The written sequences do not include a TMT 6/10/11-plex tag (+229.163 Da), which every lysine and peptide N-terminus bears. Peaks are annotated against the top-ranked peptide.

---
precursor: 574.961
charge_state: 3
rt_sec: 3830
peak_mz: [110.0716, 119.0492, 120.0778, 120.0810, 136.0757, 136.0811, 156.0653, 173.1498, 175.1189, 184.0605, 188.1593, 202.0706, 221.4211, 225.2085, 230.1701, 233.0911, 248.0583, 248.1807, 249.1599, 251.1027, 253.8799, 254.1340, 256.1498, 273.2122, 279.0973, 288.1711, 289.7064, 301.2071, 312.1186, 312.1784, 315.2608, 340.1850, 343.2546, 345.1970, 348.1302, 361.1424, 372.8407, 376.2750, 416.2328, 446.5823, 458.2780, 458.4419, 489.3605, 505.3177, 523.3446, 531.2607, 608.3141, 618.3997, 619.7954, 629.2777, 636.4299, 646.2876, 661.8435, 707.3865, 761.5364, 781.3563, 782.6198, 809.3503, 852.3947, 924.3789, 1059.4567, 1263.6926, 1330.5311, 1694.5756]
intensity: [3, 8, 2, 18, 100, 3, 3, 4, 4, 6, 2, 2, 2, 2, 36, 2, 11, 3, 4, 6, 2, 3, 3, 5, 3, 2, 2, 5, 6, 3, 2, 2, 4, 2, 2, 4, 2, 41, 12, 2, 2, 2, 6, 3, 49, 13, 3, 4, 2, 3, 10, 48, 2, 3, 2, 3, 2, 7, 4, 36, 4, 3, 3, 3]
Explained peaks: [(376.2750, "y1 +K"), (523.3446, "y2 +F"), (636.4299, "y3 +L"), (301.2071, "b1 +A"), (416.2328, "b2 +D"), (531.2607, "b3 +D"), (646.2876, "b4 +D"), (809.3503, "b5 +Y"), (924.3789, "b6 +D"), (273.2122, "a1"), (781.3563, "a5"), (251.1027, "DY-28 internal"), (279.0973, "DY internal"), (120.0810, "F immonium"), (136.0757, "Y immonium"), (230.1701, "cleaved tag")]
Proposed sequence: ADDDYDYLFK 99%
Mods: only the fixed ones
Chemical formula: C74[13C]8H117N13[15N]2O25
Monoisotopic mass: 1721.8554 Da

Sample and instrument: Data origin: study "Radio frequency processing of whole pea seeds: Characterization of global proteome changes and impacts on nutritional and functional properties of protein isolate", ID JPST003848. Material from Lathyrus oleraceus subsp. oleraceus was analysed. Recorded for this sample: material: seed protein isolate. Digestion: trypsin. MS instrument: Q Exactive | fragmentation: HCD.